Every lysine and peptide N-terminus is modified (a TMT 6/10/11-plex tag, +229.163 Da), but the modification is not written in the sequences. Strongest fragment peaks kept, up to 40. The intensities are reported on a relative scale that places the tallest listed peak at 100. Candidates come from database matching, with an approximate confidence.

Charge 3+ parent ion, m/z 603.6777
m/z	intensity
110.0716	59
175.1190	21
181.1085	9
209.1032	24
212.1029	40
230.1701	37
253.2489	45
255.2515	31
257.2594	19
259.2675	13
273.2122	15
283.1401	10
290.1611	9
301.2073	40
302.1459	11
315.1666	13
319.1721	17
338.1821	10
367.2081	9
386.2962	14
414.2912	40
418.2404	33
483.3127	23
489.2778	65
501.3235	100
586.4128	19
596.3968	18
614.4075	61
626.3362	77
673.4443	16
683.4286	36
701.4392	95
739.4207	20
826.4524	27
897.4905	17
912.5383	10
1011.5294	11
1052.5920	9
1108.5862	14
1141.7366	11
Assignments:
175.12 y1 +R
319.17 y3 +GS
418.24 y4 +V
489.28 y5 +A
626.34 y6 +H
739.42 y7 +L
826.45 y8 +S
897.49 y9 +A
1011.53 y10 +N
1108.59 y11 +P
301.21 b1 +A
414.29 b2 +I
501.32 b3 +S
614.41 b4 +L
701.44 b5 +S
912.54 b7 +PN
302.15 y3-NH3
483.31 b3-H2O
596.40 b4-H2O
683.43 b5-H2O
1052.59 b9-H2O
273.21 a1
386.30 a2
586.41 a4
673.44 a5
181.11 internal-HA-CO
209.10 internal-HA
212.10 internal-PN
283.14 internal-PNA
315.17 internal-AVGS
338.18 internal-SLH
110.07 Imm-H
230.17 intact tag
Candidate: AISLSPNASLHAVGSR, probability 99%
Calculated mass: 1808.0107 Da
Mass error: +0.3 ppm
Bonds covered: 14 of 15
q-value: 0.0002
From protein: Gfo/Idh/MocA-like oxidoreductase N-terminal domain-containing protein (KIW84_012615, A0A9D5GWY1)
Order not shown by the fragments: G14-S15

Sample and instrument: Sample organism: Lathyrus oleraceus subsp. oleraceus. Recorded for this sample: material: seed protein isolate. The peptides result from digestion with trypsin. The instrument used was Q Exactive.